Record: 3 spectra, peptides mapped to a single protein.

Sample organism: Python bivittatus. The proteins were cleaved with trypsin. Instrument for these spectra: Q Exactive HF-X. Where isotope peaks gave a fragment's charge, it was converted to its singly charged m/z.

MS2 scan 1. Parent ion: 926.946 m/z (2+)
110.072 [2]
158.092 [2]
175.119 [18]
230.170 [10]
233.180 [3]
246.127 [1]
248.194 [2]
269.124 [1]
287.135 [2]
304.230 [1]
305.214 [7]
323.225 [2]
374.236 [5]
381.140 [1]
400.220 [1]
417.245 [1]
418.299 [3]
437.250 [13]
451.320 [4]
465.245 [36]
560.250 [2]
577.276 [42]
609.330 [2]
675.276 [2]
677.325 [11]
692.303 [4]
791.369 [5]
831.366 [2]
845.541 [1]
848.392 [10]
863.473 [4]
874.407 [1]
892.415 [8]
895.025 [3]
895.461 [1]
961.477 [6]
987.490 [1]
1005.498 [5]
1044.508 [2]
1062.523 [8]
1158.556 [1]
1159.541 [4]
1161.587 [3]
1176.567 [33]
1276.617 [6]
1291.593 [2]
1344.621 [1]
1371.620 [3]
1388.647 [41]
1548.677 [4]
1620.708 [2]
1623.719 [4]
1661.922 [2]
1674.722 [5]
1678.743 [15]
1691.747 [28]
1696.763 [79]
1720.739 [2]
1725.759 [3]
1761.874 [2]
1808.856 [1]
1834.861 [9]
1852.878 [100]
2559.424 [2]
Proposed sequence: [TMTpro]-C[Carbamidomethyl]PDNTIGVDC[Carbamidomethyl]LER (0.99)
Annotated peaks: {"y1-NH3": 158.09, "y1": 175.12, "y2-NH3": 287.14, "cleaved tag": 305.21, "y3-NH3": 400.22, "y3": 417.25, "a1": 437.25, "b1": 465.25, "y4-NH3": 560.25, "y4": 577.28, "y5-NH3": 675.28, "b3": 677.33, "y5": 692.30, "b4": 791.37, "y7-NH3": 831.37, "y7": 848.39, "b5-H2O": 874.41, "b5": 892.42, "y8": 961.48, "b6-H2O": 987.49, "b6": 1005.50, "b7-H2O": 1044.51, "b7": 1062.52, "y10-H2O": 1158.56, "y10-NH3": 1159.54, "b8": 1161.59, "y10": 1176.57, "b9": 1276.62, "y11": 1291.59, "y12-NH3": 1371.62, "y12": 1388.65, "p": 1852.88}

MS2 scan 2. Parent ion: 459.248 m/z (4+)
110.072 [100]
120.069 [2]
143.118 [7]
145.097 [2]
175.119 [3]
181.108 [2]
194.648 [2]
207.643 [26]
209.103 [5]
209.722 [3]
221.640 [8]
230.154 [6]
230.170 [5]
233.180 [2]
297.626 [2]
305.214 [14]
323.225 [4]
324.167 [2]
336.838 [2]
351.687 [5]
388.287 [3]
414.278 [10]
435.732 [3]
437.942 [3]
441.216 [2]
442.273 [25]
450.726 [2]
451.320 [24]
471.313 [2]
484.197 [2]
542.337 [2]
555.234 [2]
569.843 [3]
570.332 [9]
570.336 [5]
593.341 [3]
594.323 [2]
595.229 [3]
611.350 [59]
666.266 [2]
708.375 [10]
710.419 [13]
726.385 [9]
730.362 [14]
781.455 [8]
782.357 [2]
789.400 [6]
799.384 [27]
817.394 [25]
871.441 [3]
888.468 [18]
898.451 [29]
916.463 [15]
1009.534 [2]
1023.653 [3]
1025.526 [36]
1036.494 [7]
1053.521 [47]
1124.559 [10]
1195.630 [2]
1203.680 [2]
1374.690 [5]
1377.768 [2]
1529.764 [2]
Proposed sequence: [TMTpro]-HQC[Carbamidomethyl]SVHAVC[Carbamidomethyl]K[TMTpro] (0.99)
Annotated peaks: {"imm. H": 110.07, "int HA-CO": 181.11, "int HA": 209.10, "b1++": 221.64, "cleaved tag": 305.21, "int SVH": 324.17, "a1": 414.28, "b1": 442.27, "y1": 451.32, "int C[Carbamidomethyl]SVH": 484.20, "a2": 542.34, "b2": 570.33, "y2-H2O": 593.34, "y2-NH3": 594.32, "y2": 611.35, "y3": 710.42, "b3": 730.36, "y4": 781.46, "a4": 789.40, "b4-H2O": 799.38, "b4": 817.39, "a5": 888.47, "b5-H2O": 898.45, "b5": 916.46, "a6": 1025.53, "b6-NH3": 1036.49, "b6": 1053.52, "b7": 1124.56, "y9-H2O": 1374.69}

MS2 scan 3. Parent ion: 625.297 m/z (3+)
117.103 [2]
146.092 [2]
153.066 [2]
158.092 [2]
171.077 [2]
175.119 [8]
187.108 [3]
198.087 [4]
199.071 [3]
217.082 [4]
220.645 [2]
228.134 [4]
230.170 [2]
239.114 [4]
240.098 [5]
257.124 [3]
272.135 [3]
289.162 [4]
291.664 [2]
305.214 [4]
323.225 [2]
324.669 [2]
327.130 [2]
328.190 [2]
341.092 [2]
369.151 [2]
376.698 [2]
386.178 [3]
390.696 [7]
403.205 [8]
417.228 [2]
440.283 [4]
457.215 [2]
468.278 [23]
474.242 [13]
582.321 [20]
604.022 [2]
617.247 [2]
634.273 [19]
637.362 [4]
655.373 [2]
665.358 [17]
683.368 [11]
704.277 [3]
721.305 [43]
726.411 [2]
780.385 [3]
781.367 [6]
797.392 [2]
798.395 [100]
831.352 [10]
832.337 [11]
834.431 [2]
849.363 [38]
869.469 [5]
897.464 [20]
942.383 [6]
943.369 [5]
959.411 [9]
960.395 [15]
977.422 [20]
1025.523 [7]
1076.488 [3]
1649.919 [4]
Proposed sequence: [TMTpro]-YNTDVQQSC[Carbamidomethyl]ANNR (0.99)
Annotated peaks: {"y1-NH3": 158.09, "y1": 175.12, "int TD-H2O": 199.07, "int TD": 217.08, "int VQ": 228.13, "int QQ": 257.12, "y2-NH3": 272.14, "y2": 289.16, "cleaved tag": 305.21, "y3-NH3": 386.18, "y3": 403.21, "a1": 440.28, "y4-NH3": 457.22, "b1": 468.28, "y4": 474.24, "b2": 582.32, "y5-NH3": 617.25, "y5": 634.27, "a3": 655.37, "b3-H2O": 665.36, "b3": 683.37, "y6-NH3": 704.28, "y6": 721.31, "b4-H2O": 780.39, "b4-NH3": 781.37, "b4": 798.40, "y7-H2O": 831.35, "y7-NH3": 832.34, "y7": 849.36, "a5": 869.47, "b5": 897.46, "y8-H2O": 959.41, "y8-NH3": 960.40, "y8": 977.42, "b6": 1025.52, "y9": 1076.49}

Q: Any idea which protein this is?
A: Nidogen-1 (NID1, A0A9F2R418).

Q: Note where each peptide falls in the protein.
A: YNTDVQQSCANNR (388-400), HQCSVHAVCK (401-410), CPDNTIGVDCLER (1234-1246).

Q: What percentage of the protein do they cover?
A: 36 of 1247 residues, which is 3%.